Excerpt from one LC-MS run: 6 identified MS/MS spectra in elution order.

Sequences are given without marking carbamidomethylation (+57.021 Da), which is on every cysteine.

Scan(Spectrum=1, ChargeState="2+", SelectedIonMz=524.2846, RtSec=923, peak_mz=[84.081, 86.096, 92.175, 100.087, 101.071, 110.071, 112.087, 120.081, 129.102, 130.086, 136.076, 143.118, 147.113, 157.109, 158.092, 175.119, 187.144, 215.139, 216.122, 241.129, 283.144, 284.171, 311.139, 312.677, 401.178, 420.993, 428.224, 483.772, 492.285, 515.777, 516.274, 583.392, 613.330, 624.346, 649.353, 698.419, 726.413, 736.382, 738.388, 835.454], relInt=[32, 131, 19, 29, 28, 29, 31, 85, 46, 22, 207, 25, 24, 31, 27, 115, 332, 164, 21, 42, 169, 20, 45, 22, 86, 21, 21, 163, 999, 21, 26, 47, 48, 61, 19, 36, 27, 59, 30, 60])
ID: REDLVIM[Oxidation]R
Confidence: 0.90
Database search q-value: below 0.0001 | Protein's organism: Aliivibrio salmonicida
Fragment ions: y1 (175.119), b3 (401.178), b5 (613.330), b6 (726.413), y1-H2O (157.109), y1-NH3 (158.092), y5-CH4SO (583.392), b7-H2O++ (428.224), a6 (698.419), p-CH4SO++ (492.285), p-NH3++ (515.777), immonium L/I (86.096), immonium R-NH3 (112.087), p-NH3++ isotope (516.274)

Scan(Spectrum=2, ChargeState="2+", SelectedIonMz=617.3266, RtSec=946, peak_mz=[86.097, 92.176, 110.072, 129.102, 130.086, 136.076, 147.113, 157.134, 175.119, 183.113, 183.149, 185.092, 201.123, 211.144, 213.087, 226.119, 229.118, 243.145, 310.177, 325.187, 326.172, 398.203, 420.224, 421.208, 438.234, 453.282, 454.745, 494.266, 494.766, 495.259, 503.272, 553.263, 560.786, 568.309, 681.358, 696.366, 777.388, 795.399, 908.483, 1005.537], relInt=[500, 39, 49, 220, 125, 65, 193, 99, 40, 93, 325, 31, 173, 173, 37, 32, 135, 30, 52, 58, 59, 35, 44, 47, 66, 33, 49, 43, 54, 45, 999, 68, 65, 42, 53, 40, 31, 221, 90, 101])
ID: IDPLNKDQYK
Confidence: 0.99
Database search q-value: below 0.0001 | Protein's organism: Aliivibrio salmonicida
Fragment ions: y1 (147.113), y2 (310.177), y3 (438.234), y4 (553.263), y5 (681.358), y6 (795.399), y6++ (398.203), y7 (908.483), y7++ (454.745), y8 (1005.537), y8++ (503.272), y9++ (560.786), b2 (229.118), b3 (326.172), y1-H2O (129.102), y1-NH3 (130.086), y3-H2O (420.224), y3-NH3 (421.208), y6-H2O (777.388), y8-H2O++ (494.266), a2 (201.123), int PL-CO (183.149), int DP-CO (185.092), int PL (211.144), int DP (213.087), int NK (243.145), int PLN (325.187), int PLNK (453.282), int PLNKD (568.309), int PLNKDQ (696.366), immonium L/I (86.097), immonium Y (136.076), y8-H2O++ isotope (494.766)

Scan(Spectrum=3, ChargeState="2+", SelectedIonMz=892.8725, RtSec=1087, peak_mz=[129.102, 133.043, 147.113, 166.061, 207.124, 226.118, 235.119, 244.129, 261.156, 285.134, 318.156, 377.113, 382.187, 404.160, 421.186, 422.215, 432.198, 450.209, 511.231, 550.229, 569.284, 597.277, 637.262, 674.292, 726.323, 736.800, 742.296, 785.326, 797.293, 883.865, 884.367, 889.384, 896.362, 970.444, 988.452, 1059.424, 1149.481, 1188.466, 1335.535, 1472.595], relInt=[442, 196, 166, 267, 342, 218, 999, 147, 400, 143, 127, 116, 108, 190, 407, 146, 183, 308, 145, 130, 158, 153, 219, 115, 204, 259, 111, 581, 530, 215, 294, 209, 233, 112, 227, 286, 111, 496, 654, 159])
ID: GGTPHFEYVCSECNK
Confidence: 0.99
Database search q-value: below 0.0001 | Protein's organism: Aliivibrio salmonicida
Fragment ions: y1 (147.113), y2 (261.156), y3 (421.186), y4 (550.229), y5 (637.262), y6 (797.293), y7 (896.362), y8 (1059.424), y9 (1188.466), y10 (1335.535), y11 (1472.595), y11++ (736.800), y12++ (785.326), b5 (450.209), b6 (597.277), b7 (726.323), b8 (889.384), b9 (988.452), y1-H2O (129.102), y2-NH3 (244.129), y3-NH3 (404.160), b5-H2O (432.198), b9-H2O (970.444), a5 (422.215), a6 (569.284), p-H2O++ (883.865), p-NH3++ (884.367), int PH-CO (207.124), int PH (235.119), int HF (285.134), int CSE (377.113), int PHF (382.187), int PHFE (511.231), int PHFEY (674.292), immonium C(cam) (133.043)

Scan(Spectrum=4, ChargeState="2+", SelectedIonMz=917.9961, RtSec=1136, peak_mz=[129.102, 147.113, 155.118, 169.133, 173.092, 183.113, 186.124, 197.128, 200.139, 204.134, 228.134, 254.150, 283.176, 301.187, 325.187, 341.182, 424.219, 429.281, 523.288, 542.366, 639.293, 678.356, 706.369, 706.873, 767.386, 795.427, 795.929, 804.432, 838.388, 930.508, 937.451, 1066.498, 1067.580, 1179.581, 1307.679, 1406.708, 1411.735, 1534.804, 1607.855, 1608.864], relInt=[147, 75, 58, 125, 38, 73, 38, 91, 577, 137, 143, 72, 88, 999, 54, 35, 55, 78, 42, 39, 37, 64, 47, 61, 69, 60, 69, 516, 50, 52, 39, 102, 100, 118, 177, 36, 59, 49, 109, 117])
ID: NIPVGSTVHCVELKPGK
Confidence: 0.99
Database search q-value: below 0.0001 | Protein's organism: Aliivibrio salmonicida
Fragment ions: y1 (147.113), y2 (204.134), y3 (301.187), y4 (429.281), y5 (542.366), y8 (930.508), y13 (1411.735), y13++ (706.369), y15 (1607.855), y15++ (804.432), b2 (228.134), b3 (325.187), b13 (1406.708), b14 (1534.804), y1-H2O (129.102), y2-H2O (186.124), y3-H2O (283.176), y15-H2O++ (795.427), a2 (200.139), int PV-CO (169.133), int PV (197.128), int PVG (254.150), int PVGS (341.182), y13++ isotope (706.873), y15-H2O++ isotope (795.929), y15 isotope (1608.864)

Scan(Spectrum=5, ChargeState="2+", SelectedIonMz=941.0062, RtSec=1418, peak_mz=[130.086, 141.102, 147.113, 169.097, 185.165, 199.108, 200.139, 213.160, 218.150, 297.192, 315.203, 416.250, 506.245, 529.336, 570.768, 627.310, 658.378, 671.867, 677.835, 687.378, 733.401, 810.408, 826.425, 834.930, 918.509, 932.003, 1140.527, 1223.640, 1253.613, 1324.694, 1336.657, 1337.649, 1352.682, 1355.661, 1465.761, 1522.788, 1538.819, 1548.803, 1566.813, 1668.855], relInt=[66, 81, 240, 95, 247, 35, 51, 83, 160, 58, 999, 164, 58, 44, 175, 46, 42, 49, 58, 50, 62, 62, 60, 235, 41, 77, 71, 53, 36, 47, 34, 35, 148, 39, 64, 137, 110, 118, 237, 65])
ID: VIPNDRDITAQELTPAK
Confidence: 0.99
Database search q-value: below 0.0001 | Protein's organism: Aliivibrio salmonicida
Fragment ions: y1 (147.113), y2 (218.150), y3 (315.203), y4 (416.250), y5 (529.336), y6 (658.378), y12++ (671.867), y15 (1668.855), y15++ (834.930), b2 (213.160), b7 (810.408), b11 (1223.640), b12 (1352.682), b13 (1465.761), b14 (1566.813), y1-NH3 (130.086), y2-H2O (200.139), y3-H2O (297.192), y15-NH3++ (826.425), b14-H2O (1548.803), a2 (185.165), a12 (1324.694), a14 (1538.819), p-H2O++ (932.003), int PA-CO (141.102), int PA (169.097), int TP (199.108)

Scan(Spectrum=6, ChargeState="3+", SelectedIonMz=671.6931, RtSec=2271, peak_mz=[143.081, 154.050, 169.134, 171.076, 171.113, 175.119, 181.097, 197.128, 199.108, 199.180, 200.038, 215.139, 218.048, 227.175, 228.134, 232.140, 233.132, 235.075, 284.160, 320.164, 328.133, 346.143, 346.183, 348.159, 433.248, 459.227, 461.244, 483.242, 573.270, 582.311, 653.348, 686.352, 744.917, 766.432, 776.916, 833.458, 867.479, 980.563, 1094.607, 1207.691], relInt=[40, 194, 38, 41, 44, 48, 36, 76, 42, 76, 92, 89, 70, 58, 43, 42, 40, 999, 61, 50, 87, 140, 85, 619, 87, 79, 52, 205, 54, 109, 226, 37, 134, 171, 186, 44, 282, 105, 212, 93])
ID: SM[Oxidation]IIPTM[Oxidation]INLTIAVHNGR
Confidence: 0.99
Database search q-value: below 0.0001 | Protein's organism: Aliivibrio salmonicida
Fragment ions: y1 (175.119), y2 (232.140), y3 (346.183), y4 (483.242), y5 (582.311), y6 (653.348), y7 (766.432), y8 (867.479), y9 (980.563), y10 (1094.607), y11 (1207.691), y14++ (776.916), y15++ (833.458), b2 (235.075), b3 (348.159), b4 (461.244), y14-CH4SO++ (744.917), b2-CH4SO (171.076), b3-CH4SO (284.160), a3 (320.164), a4 (433.248), int AV (171.113), int PT-H2O (181.097), int LT-H2O (197.128), int PT (199.108), int II-CO (199.180), int LT (215.139), int II (227.175), int IN (228.134), int PTM[Oxidation]-H2O (328.133), int PTM[Oxidation] (346.143), int IPTM[Oxidation] (459.227), int PTM[Oxidation]IN (573.270), int PTM[Oxidation]INL (686.352)

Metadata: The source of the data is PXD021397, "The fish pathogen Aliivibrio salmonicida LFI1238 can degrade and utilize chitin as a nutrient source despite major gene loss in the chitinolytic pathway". Biological source: Aliivibrio salmonicida LFI1238. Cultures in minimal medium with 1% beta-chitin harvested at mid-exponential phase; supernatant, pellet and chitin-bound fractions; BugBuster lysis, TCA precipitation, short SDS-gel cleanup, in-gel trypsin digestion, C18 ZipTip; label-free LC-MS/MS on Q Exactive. Conditions of this sample: strain: LFI1238; medium: minimal medium with 1% beta-chitin as sole carbon source; time: mid-exponential phase. The enzyme used for digestion was trypsin. The fragmentation method was HCD, and the measurements were made on Q Exactive.